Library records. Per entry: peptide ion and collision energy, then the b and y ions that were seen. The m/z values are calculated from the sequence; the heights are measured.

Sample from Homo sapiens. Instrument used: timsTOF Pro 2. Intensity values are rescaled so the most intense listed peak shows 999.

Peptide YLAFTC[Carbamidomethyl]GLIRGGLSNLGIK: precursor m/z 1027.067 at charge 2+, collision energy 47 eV
260.197	981	y2
277.155	973	b2
348.192	622	b3
430.302	999	y4
544.345	789	y5
596.308	701	b5
801.483	666	y8
1014.605	666	y10
1039.528	526	b9
1297.795	438	y13
1509.788	666	b14

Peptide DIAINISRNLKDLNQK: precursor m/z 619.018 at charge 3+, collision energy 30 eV
300.155	305	b3
413.239	397	b4
499.275	313	b9(2+)
564.828	136	y9(2+)
608.344	514	y10(2+)
664.886	566	y11(2+)
677.378	325	b12(2+)
721.907	999	y12(2+)
745.420	590	y6
778.449	353	y13(2+)
813.968	525	y14(2+)
870.510	205	y15(2+)

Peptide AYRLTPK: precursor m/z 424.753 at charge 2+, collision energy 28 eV
244.166	281	y2
391.209	407	b3
504.293	262	b4
605.341	999	b5
614.398	256	y5
702.393	188	b6
777.462	125	y6

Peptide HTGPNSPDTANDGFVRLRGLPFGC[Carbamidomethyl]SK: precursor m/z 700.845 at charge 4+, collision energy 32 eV
234.145	512	y2
239.114	792	b2
296.135	495	b3
348.163	656	y6(2+)
393.188	487	b4
394.175	233	y3
454.199	300	b9(2+)
507.231	512	b5
594.263	711	b6
598.265	444	y5
695.318	504	y6
695.393	322	y12(2+)
797.438	313	y14(2+)
806.343	512	b8
808.402	203	y7
854.951	466	y15(2+)
865.424	267	y8
907.390	275	b9
911.973	491	y16(2+)
947.491	428	y17(2+)
978.428	347	b10
998.015	157	y18(2+)
1021.525	169	y9
1055.529	635	y19(2+)
1104.055	999	y20(2+)
1134.609	572	y10
1147.571	190	y21(2+)
1204.592	436	y22(2+)
1207.497	148	b12